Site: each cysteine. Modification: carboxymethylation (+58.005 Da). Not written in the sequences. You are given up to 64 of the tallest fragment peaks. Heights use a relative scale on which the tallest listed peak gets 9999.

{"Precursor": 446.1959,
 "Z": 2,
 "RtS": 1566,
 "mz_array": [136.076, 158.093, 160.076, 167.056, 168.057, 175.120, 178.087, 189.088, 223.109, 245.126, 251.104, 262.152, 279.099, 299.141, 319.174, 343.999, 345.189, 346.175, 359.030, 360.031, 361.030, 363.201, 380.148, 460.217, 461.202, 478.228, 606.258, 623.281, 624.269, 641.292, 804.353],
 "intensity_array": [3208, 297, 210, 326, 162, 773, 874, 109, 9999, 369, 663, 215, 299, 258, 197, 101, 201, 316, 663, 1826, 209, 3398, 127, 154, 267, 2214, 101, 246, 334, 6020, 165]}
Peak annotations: 175.120 -> y1, 262.152 -> y2, 363.201 -> y3, 478.228 -> y4, 641.292 -> y5, 804.353 -> y6, 251.104 -> b2, 158.093 -> y1-NH3, 245.126 -> y2-NH3, 345.189 -> y3-H2O, 346.175 -> y3-NH3, 460.217 -> y4-H2O, 461.202 -> y4-NH3, 623.281 -> y5-H2O, 624.269 -> y5-NH3, 223.109 -> a2, 189.088 -> internal-TS, 279.099 -> internal-YD, 380.148 -> internal-YDT, 136.076 -> imm. Y
Matches:
#1 SYYDTSR 0.99
Chemical formula: C38H54N10O15
Calculated monoisotopic mass: 890.3770 Da
Precursor error: +0.3 ppm
Share of listed intensity explained: 86%
Bond coverage: 6 of 6

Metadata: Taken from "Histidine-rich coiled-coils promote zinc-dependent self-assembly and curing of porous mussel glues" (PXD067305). The sample was sourced from Mytilus edulis. Digestion enzyme: trypsin. Acquisition was done on Orbitrap Fusion.